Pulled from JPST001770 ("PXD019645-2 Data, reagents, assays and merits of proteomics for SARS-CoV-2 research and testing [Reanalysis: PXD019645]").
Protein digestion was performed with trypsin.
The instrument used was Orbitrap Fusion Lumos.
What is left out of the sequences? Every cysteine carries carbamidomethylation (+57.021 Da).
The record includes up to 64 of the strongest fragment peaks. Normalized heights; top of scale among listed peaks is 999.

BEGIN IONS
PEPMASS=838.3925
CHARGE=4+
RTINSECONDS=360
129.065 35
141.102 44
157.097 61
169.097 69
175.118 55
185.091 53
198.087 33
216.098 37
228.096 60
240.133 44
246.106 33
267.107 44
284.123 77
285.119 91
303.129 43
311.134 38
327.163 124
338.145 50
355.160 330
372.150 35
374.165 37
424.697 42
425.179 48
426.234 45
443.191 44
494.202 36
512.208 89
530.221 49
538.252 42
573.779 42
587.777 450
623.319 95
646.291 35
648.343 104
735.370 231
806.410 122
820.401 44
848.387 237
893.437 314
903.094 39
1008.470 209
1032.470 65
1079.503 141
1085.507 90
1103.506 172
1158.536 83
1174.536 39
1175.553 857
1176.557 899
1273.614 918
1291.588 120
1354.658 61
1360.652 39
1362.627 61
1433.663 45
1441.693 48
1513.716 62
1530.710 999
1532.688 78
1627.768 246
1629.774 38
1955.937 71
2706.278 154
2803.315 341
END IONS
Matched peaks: 129.065 is b2; 141.102 is PA-CO internal; 157.097 is SP-CO internal; 169.097 is PA internal; 175.118 is y1; 185.091 is SP internal; 198.087 is b3-H2O; 216.098 is b3; 228.096 is SSA-H2O internal; 240.133 is PAA internal; 246.106 is SSA internal; 284.123 is ADP internal; 285.119 is b4-H2O; 303.129 is b4; 327.163 is PSAA internal; 355.160 is PAAD internal; 374.165 is b5; 426.234 is PSAAV internal; 443.191 is b6-H2O; 530.221 is b7-H2O; 646.291 is y13^2; 648.343 is y6; 735.370 is y7; 806.410 is y8; 893.437 is y9; 1008.470 is y10; 1079.503 is y11; 1158.536 is y12-H2O; 1176.557 is y12; 1291.588 is y13; 1362.627 is y14; 1433.663 is y15; 1530.710 is y16; 1629.774 is y17; 1955.937 is y21; 2706.278 is y29; 2803.315 is y30
Possible sequences: {"AGSSASSPPSASSSPHPSAAVPAADPADSASGSSNKR": "99%"}
Modified residues: none
Intensity explained: 57%
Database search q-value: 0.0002